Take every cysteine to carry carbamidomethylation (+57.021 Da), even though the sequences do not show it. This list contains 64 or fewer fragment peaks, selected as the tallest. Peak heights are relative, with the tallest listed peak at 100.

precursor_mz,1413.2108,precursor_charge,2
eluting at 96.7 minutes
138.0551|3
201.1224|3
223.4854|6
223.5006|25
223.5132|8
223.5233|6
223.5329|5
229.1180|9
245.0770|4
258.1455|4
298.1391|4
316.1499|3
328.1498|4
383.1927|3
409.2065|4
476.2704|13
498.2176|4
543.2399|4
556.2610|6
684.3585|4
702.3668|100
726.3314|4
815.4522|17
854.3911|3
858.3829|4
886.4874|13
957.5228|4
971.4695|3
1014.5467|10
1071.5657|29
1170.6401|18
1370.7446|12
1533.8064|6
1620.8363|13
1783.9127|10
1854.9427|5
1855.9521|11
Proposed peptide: unknown
Observed mass: 2824.407 Da

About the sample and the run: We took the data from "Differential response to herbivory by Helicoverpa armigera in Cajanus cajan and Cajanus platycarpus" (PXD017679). Biological source: Cajanus cajan. Sample conditions: material: leaf. Proteins were proteolysed with trypsin. Source instrument: Q Exactive HF.